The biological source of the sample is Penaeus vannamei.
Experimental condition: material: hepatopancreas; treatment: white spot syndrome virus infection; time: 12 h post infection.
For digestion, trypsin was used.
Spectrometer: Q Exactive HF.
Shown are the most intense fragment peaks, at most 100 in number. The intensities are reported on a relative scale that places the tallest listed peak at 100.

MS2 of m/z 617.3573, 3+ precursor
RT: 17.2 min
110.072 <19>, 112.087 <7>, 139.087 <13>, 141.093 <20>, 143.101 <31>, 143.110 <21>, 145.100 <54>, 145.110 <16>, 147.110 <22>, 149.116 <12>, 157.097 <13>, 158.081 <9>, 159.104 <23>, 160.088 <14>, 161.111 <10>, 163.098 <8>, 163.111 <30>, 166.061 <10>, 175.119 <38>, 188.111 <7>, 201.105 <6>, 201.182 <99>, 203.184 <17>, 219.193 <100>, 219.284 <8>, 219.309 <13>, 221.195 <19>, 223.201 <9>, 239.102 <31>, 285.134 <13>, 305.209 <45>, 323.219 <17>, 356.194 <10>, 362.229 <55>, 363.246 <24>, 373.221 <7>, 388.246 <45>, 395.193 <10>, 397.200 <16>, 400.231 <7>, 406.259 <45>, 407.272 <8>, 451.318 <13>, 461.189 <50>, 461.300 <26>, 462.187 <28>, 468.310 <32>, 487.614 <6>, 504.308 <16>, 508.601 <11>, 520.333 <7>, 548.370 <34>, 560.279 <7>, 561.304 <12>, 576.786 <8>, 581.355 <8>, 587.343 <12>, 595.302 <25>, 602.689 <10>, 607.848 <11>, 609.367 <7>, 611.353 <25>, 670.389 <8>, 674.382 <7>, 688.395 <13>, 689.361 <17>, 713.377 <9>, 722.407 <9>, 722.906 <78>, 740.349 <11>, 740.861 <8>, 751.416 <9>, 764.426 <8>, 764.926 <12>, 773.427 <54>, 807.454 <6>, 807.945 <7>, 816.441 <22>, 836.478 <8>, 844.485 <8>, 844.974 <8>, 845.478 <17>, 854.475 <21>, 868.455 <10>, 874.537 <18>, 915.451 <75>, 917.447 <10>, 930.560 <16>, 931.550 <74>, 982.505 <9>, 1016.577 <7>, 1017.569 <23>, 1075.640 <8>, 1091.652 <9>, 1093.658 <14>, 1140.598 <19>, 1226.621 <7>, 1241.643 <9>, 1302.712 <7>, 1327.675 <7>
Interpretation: [iTRAQ8plex]-TPK[iTRAQ8plex]PEQTSPTR (confidence 99%)
Explained intensity: 18%
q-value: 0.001
Protein match: Smoothelin domain-containing protein (C7M84_000069, A0A3R7PSG3)
Protein's organism: Penaeus vannamei
Annotated peaks: [(112.087, "immonium R-NH3"), (175.119, "y1"), (356.194, "y3-NH3"), (373.221, "y3"), (406.259, "b1"), (468.310, "b3++"), (561.304, "y5"), (581.355, "b5++"), (611.353, "p-H2O+++"), (674.382, "y9++"), (689.361, "y6"), (722.906, "y10++"), (915.451, "y8")]